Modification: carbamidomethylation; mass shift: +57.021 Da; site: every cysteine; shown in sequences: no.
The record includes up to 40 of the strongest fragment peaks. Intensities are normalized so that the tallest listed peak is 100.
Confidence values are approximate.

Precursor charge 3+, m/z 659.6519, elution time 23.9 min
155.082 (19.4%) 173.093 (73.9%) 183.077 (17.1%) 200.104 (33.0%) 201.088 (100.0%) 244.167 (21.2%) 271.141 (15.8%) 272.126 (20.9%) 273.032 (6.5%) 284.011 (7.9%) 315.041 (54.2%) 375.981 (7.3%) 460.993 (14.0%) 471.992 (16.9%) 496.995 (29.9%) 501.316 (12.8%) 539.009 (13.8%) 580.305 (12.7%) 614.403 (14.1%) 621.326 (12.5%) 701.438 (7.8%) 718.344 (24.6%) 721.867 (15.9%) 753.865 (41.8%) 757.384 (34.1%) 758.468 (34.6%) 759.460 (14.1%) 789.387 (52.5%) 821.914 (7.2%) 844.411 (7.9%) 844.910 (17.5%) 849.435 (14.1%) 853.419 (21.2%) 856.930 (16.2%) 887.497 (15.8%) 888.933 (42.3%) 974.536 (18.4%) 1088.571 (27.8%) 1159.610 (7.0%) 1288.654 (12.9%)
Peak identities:
244.167,y2 +PK
501.316,y4 +TR
614.403,y5 +L
701.438,y6 +S
887.497,y8 +EG
974.536,y9 +S
1088.571,y10 +N
1159.610,y11 +A
580.305,y11++
1288.654,y12 +E
718.344,y13++ +M(ox)
753.865,y14++ +A
789.387,y15++ +A
853.419,y16++ +Q
888.933,y17++ +A
201.088,b2 +AE
272.126,b3 +A
721.867,y14-CH4SO++
757.384,y15-CH4SO++
844.411,y16-H2O++
844.910,y16-NH3++
856.930,y17-CH4SO++
183.077,b2-H2O
173.093,a2
200.104,AQ internal
271.141,AQA internal
Likeliest peptide: AEAQAAM(ox)EANSEGSLTRPK
Est. probability: 0.99
Elemental formula: C79H133N25O32S
Calculated monoisotopic mass: 1975.9269 Da
Precursor error: +3.5 ppm
Matched intensity: 73%
Neutral mass: 1975.934 Da

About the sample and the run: Material from Homo sapiens was analysed. Fragmentation = HCD.